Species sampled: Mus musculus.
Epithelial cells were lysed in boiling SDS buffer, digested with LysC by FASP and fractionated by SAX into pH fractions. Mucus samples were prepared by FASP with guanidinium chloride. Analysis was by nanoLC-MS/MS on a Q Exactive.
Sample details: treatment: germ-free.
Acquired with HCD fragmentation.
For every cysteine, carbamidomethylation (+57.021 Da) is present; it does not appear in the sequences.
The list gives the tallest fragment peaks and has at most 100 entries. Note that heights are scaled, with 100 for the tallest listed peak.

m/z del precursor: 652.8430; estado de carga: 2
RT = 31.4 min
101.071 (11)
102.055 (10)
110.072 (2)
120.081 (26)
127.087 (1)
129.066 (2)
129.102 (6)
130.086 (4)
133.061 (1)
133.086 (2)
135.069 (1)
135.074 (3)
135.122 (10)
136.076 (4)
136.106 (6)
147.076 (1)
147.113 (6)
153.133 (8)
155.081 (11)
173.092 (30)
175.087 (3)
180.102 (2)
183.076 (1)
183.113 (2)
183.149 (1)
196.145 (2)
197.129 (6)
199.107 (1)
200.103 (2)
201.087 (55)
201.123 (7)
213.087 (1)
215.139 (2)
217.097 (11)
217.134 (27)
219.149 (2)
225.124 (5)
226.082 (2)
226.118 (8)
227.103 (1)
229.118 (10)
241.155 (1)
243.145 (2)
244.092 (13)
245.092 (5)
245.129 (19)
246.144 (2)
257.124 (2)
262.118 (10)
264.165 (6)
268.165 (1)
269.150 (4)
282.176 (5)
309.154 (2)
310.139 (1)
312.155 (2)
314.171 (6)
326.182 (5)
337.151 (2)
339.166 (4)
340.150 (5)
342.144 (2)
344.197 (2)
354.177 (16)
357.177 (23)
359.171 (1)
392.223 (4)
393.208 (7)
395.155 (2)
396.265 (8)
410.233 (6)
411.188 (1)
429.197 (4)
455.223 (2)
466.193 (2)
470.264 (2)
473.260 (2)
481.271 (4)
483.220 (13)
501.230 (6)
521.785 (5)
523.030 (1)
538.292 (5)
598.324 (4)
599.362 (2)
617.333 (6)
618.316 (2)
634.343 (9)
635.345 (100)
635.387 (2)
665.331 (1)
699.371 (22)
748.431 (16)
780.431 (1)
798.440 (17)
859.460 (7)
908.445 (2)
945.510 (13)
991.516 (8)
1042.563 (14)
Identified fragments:
- imm. Q, 101.071
- imm. E, 102.055
- y1-H2O, 135.122
- y1-NH3, 136.106
- y1, 153.133
- a2, 173.092
- b2-H2O, 183.076
- b2, 201.087
- internal PGA, 226.118
- internal GAQ, 257.124
- y2-H2O, 264.165
- internal LPG, 268.165
- y2, 282.176
- b3, 314.171
- internal PGAQ, 354.177
- internal LDQ, 357.177
- y3-H2O, 392.223
- y3-NH3, 393.208
- y3, 410.233
- b4-H2O, 411.188
- b4, 429.197
- internal LDQL, 470.264
- y4, 481.271
- internal PGAQE, 483.220
- y5, 538.292
- y6-NH3, 618.316
- y6, 635.345
- y7, 748.431
- y8-NH3, 859.460
- y9, 991.516
Putative peptide: AELDQLPGAQEK(+6) 0.99
Mods: a heavy SILAC label on K12
Chemical formula: C49[13C]6H91N15O21
Precursor mass error: -0.1 ppm
Protein match: Broad substrate specificity ATP-binding cassette transporter ABCG2 (Abcg2, Q7TMS5)
Taxon: Mus musculus